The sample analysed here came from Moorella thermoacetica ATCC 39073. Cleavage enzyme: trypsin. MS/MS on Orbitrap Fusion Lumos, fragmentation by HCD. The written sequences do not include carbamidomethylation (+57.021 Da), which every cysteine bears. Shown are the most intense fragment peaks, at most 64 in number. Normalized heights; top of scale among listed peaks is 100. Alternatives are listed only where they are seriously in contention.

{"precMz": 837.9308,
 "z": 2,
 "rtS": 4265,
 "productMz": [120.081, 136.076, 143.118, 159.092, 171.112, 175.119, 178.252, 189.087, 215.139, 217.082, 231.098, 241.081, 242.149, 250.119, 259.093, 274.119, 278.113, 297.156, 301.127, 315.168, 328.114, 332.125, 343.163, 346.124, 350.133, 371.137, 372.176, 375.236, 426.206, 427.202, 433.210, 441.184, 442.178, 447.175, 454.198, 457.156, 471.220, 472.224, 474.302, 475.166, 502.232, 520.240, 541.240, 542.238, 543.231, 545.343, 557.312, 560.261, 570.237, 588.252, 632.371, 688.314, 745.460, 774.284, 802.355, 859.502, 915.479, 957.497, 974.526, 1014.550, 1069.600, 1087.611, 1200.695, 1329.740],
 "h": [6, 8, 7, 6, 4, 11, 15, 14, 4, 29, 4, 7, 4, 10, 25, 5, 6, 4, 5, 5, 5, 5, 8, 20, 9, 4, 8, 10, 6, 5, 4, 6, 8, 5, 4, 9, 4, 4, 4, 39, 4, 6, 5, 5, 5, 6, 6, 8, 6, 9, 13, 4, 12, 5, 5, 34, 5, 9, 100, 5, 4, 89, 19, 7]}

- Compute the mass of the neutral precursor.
  Applying (m/z − 1.00728) × 2 yields 1673.847 Da.

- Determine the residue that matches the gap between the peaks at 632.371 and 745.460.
  It works out to 113.089, which fits leucine or isoleucine (L/I) (residue mass 113.084).

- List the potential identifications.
  * SEEEIIN[Deamidated]NLSAVTVR (prob. 98%)

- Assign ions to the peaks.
  175.119 -> y1; 375.236 -> y3; 474.302 -> y4; 545.343 -> y5; 632.371 -> y6; 745.460 -> y7; 859.502 -> y8; 974.526 -> y9; 1087.611 -> y10; 1200.695 -> y11; 1329.740 -> y12; 217.082 -> b2; 346.124 -> b3; 475.166 -> b4; 588.252 -> b5; 957.497 -> y9-NH3; 1069.600 -> y10-H2O; 328.114 -> b3-H2O; 457.156 -> b4-H2O; 570.237 -> b5-H2O; 189.087 -> a2; 447.175 -> a4; 143.118 -> internal AV-CO; 171.112 -> internal AV; 231.098 -> internal EE-CO; 241.081 -> internal EE-H2O; 259.093 -> internal EE; 297.156 -> internal NLS-H2O; 315.168 -> internal NLS; 343.163 -> internal IN[Deamidated]N; 372.176 -> internal EEI